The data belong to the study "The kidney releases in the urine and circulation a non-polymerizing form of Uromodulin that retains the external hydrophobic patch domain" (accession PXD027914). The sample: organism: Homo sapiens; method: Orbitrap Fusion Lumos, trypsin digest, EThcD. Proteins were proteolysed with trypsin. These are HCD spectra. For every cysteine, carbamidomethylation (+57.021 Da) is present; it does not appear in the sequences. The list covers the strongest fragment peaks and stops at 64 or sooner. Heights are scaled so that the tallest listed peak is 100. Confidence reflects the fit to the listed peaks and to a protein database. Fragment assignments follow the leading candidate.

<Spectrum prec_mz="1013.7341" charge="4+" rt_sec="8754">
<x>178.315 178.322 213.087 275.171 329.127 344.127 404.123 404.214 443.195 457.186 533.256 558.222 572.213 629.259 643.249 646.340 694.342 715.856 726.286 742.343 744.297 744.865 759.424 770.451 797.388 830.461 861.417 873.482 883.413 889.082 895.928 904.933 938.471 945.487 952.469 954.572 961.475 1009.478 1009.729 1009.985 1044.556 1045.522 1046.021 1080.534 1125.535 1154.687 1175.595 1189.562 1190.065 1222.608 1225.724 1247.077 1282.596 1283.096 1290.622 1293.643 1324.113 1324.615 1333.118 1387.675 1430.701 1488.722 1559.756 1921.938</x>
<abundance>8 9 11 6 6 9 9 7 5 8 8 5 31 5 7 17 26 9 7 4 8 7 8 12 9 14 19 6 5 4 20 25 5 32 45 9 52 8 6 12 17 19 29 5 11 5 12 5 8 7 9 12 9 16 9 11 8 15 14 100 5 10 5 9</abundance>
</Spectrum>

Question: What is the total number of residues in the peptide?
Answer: Peptide length = 36 residues.

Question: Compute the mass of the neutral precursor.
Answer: The calculation (m/z − 1.00728) × 4 returns 4050.907 Da.

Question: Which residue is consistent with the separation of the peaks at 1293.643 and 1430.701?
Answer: Observed difference: 137.058. Matching residue: histidine (H). Residue mass: 137.059.

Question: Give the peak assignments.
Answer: y3 +GAK = 275.171, y4 +E = 404.214, y5 +E = 533.256, y6 +L = 646.340, y7 +I = 759.424, y8 +A = 830.461, y9 +D = 945.487, y10 +V = 1044.556, y11 +M = 1175.595, y12 +D = 1290.622, y13 +P = 1387.675, y13++ = 694.342, y14 +T = 1488.722, y14++ = 744.865, y15 +A = 1559.756, b7 = 873.482, b10 +GYE = 1222.608, b11 +A = 1293.643, b12 +H = 1430.701, b12++ = 715.856, b13++ +Y = 797.388, b14++ +Q = 861.417, b15++ +S = 904.933, b16 +L = 1921.938, b16++ = 961.475, b18++ +PA = 1045.522, b19++ +C = 1125.535, b20++ +Q = 1189.562, b21++ +D = 1247.077, b22++ +A = 1282.596, b23++ +T = 1333.118, b23+++ = 889.082, b15-H2O++ = 895.928, b16-H2O++ = 952.469, b23-H2O++ = 1324.113, b23-NH3++ = 1324.615, p-NH3++++ = 1009.478, internal PD = 213.087, internal PAC = 329.127, internal PDM = 344.127, internal CQD = 404.123, internal PDMV = 443.195, internal PACQ = 457.186, internal PDMVD = 558.222, internal PACQD = 572.213, internal PDMVDA = 629.259, internal PACQDA = 643.249, p-NH3++++ isotope = 1009.729, p-NH3++++ 2nd isotope = 1009.985, b18++ isotope = 1046.021, b20++ isotope = 1190.065, b22++ isotope = 1283.096

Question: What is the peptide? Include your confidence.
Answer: FVRDELLGYEAHYQSLPACQDATPDMVDAILEEGAK (0.99)

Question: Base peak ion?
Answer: What appears at m/z 1387.675 is y13, namely the last 13 residues (PDMVDAILEEGAK), charge 1+.

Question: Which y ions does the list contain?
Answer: y3, y4, y5, y6, y7, y8, y9, y10, y11, y12, y13, y14 and y15.